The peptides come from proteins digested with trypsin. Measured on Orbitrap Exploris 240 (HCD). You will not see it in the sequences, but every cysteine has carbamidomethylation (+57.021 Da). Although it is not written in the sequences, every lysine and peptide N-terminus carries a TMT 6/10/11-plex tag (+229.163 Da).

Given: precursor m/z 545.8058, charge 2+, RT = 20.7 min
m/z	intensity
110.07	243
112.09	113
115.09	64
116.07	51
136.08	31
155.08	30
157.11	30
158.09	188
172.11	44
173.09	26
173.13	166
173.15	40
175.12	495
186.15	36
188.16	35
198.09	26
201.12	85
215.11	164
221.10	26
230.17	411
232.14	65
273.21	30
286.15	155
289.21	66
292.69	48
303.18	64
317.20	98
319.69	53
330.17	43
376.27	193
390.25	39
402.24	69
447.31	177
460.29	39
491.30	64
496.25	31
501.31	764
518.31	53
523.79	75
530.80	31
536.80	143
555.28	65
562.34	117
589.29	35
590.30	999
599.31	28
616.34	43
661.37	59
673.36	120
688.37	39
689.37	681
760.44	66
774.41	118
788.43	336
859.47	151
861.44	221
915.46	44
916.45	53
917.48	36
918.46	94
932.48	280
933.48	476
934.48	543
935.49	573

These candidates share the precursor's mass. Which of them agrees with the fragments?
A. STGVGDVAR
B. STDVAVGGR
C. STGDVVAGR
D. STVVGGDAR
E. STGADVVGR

Result: C, STGDVVAGR. In terms of matched b and y ions, the counts are 5 for A, 6 for B, 13 for C, 4 for D and 7 for E.

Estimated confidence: almost certain
Peak labels: 590.30 is b4; 501.31 is y5; 689.37 is b5; 175.12 is y1; 230.17 is whole tag; 788.43 is b6; 158.09 is y1-NH3; 215.11 is y2-NH3; 286.15 is y3-NH3; 859.47 is b7; 536.80 is precursor-H2O++; 673.36 is y7; 774.41 is y8; 112.09 is imm. R-NH3; 317.20 is b1; 402.24 is y4; 289.21 is a1; 760.44 is a6; 232.14 is y2; 303.18 is y3; 661.37 is a5; 616.34 is y6; 390.25 is a2; 157.11 is y1-H2O; 599.31 is y6-NH3